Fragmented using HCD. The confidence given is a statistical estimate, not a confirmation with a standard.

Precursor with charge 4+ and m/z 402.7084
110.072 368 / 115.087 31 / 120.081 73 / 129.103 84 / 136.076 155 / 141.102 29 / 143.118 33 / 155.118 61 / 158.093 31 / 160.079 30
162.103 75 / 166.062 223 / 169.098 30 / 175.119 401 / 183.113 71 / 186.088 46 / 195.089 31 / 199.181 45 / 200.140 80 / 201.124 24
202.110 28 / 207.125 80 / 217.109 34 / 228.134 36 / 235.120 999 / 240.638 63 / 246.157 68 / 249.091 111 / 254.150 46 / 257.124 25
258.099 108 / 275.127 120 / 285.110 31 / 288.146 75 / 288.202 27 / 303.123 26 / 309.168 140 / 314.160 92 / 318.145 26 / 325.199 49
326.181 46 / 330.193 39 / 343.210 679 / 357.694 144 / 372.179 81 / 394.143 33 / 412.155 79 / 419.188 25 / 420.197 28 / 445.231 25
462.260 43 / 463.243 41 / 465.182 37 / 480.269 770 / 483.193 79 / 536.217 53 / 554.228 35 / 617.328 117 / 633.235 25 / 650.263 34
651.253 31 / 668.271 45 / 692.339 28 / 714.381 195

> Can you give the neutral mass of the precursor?
1606.804 Da, obtained as 4 × (m/z − 1.00728).

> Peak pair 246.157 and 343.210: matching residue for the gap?
The separation is 97.053, consistent with proline (P) at residue mass 97.053.

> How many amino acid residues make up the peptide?
It has 14 residues.

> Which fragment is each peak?
175.12 [y1 +R] | 246.16 [y2 +A] | 343.21 [y3 +P] | 480.27 [y4 +H] | 240.64 [y4 2+] | 617.33 [y5 +H] | 309.17 [y5 2+] | 714.38 [y6 +P] | 357.69 [y6 2+] | 249.09 [b2 +M[Oxidation]T] | 412.16 [b3 +Y] | 483.19 [b4 +A] | 554.23 [b5 +A] | 668.27 [b6 +N] | 158.09 [y1-NH3] | 325.20 [y3-H2O] | 326.18 [y3-NH3] | 463.24 [y4-NH3] | 462.26 [y8-NH3 2+] | 394.14 [b3-H2O] | 465.18 [b4-H2O] | 536.22 [b5-H2O] | 650.26 [b6-H2O] | 141.10 [internal PA-CO] | 169.10 [internal PA] | 186.09 [internal AN] | 200.14 [internal NI-CO] | 207.13 [internal PH-CO] | 228.13 [internal NI] | 235.12 [internal PH] | 257.12 [internal AAN] | 275.13 [internal HH] | 372.18 [internal PHH] | 110.07 [H immonium] | 136.08 [Y immonium]

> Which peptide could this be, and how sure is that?
  M[Oxidation]TYAANILPHHPAR: very high, 99%